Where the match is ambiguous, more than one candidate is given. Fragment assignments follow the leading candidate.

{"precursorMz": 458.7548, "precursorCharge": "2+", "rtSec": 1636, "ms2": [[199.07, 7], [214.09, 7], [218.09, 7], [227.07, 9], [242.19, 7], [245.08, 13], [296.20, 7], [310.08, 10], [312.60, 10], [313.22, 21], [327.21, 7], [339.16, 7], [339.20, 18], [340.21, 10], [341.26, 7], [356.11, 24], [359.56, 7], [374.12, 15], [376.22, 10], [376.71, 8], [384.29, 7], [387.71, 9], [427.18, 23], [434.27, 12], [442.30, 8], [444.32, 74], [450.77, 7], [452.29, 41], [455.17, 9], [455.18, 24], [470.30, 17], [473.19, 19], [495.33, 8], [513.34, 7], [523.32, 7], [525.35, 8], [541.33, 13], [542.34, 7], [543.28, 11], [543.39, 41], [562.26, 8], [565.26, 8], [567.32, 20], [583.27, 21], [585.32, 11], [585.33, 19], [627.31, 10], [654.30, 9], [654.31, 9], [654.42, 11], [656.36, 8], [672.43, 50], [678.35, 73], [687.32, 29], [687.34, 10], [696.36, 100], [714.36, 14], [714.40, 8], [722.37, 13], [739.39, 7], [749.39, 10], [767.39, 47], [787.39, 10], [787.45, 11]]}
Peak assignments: 444.32 (y4); 543.39 (y5 +V); 672.43 (y6 +E); 787.45 (y7 +D); 245.08 (b2 +ED); 374.12 (b3 +E); 473.19 (b4 +V); 714.36 (b6 +KL); 654.42 (y6-H2O); 227.07 (b2-H2O); 356.11 (b3-H2O); 455.17 (b4-H2O); 583.27 (b5-H2O); 696.36 (b6-H2O); 767.39 (b7-H2O); 313.22 (internal-KLA); 470.30 (internal-EVKL)
Matches:
* EDEVKLAL, almost certain, 99%
Mods: none
Molecular formula: C40H69N9O15
Calculated monoisotopic mass: 915.4913 Da
Bonds covered: 5 of 7
Neutral mass: 915.495 Da
Order taken from the database: K5-L6, A7-L8

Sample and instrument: The sample originates from Mus musculus. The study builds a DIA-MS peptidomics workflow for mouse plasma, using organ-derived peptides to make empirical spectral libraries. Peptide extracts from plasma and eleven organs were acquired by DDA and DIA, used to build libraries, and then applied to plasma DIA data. Recorded for this sample: material: plasma; extract: endogenous peptide extract. No protease was added before measurement. The measurements were made on timsTOF HT.